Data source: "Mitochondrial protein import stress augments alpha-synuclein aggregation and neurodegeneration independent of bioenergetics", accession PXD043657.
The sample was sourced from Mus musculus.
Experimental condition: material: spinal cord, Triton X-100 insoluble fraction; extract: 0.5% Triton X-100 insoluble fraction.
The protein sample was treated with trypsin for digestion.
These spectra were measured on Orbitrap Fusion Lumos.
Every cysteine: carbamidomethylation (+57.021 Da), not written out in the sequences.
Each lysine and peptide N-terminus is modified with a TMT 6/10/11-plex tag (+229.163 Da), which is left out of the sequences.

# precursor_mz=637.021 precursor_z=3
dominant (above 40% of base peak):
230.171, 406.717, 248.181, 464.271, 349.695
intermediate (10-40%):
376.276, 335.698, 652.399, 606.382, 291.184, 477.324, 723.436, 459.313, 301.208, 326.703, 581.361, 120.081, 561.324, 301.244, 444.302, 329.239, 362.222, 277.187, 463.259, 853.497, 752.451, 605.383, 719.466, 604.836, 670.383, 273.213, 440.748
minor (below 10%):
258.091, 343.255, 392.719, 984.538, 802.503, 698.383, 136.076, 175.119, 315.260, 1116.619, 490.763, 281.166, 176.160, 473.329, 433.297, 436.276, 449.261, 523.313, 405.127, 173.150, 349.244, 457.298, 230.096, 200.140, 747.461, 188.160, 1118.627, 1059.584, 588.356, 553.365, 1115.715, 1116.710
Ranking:
  AYPHNLMTFQTK	firm
Mods: only the fixed ones; Elemental formula: C82[13C]8H139N19[15N]2O22S; Theoretical neutral mass: 1908.0333 Da; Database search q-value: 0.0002; Measured neutral mass: 1908.041 Da
Interpreted peaks: 230.171 [tag ion]; 406.717 [b5^2]; 464.271 [b2]; 349.695 [b4^2]; 376.276 [y1]; 477.324 [y2]; 459.313 [y2-H2O]; 301.208 [b1]; 120.081 [imm F]; 561.324 [b3]; 463.259 [b6^2]; 853.497 [y5]; 752.451 [y4]; 605.383 [y3]; 670.383 [a4]; 273.213 [a1]; 984.538 [y6]; 698.383 [b4]; 136.076 [imm Y]; 436.276 [a2]; 588.356 [y3-NH3]